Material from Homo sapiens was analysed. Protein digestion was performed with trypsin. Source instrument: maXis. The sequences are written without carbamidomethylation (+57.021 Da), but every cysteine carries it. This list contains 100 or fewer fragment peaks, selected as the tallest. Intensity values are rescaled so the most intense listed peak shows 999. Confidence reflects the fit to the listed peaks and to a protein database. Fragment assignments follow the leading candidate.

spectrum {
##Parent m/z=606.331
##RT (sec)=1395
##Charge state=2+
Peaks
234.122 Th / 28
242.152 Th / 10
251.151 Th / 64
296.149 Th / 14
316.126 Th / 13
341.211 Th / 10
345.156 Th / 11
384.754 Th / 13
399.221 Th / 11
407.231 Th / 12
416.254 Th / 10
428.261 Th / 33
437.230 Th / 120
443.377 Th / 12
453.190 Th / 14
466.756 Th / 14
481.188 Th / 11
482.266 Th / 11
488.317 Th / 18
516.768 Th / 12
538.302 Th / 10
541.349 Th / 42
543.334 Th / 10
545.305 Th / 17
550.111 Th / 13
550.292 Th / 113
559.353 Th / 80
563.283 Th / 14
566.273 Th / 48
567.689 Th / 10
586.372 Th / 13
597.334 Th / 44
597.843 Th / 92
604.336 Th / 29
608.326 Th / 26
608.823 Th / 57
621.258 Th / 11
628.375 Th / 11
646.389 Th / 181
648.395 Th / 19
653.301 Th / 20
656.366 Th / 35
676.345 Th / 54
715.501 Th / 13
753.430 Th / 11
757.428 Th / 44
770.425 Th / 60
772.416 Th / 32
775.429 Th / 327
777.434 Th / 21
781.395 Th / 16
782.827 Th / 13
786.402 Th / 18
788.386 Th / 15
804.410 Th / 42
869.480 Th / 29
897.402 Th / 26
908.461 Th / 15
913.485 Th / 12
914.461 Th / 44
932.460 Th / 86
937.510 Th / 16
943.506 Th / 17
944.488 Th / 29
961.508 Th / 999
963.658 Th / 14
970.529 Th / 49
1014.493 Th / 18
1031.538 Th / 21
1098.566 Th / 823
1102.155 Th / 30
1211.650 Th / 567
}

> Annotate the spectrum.
488.317 → y4
559.353 → y5
646.389 → y6
775.429 → y7
961.508 → y8
1098.566 → y9
251.151 → b2
437.230 → b3
566.273 → b4
653.301 → b5
541.349 → y5-H2O
628.375 → y6-H2O
757.428 → y7-H2O
943.506 → y8-H2O
944.488 → y8-NH3
597.334 → precursor-H2O++
1211.650 → precursor
316.126 → internal WE
453.190 → internal HWE

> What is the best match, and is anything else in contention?
IHWESASLLR
Probability correct: 99%